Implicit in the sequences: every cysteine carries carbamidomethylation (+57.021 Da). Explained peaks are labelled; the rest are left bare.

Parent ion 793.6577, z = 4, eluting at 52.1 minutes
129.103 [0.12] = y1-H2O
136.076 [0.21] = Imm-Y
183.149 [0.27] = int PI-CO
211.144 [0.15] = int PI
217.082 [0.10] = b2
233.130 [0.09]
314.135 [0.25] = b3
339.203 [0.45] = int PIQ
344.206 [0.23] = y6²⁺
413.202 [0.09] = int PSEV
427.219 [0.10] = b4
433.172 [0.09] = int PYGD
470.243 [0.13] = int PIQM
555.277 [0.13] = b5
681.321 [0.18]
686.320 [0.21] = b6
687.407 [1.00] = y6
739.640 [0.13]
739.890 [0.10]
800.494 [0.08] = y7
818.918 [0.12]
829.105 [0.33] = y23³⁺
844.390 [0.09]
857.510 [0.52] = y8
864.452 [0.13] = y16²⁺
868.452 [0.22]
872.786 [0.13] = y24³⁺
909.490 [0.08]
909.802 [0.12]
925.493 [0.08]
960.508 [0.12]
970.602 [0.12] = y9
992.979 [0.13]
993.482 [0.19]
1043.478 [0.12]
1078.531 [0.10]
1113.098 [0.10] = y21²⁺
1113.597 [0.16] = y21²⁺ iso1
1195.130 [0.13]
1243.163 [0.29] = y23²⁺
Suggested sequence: TDPIQMPYGDVLIHAGDFTELGLPSEVKK via the M+1 peak (confidence 90%)
Mods: none
Bonds covered: 11 of 28
Protein's organism: Homo sapiens
Residues the ladder does not order: T1-D2, P7-Y8, G9-I13, H14-E20, P24-K29

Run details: The sample was taken from Homo sapiens. Proteins were subjected to digestion with trypsin. Spectra were acquired by HCD fragmentation.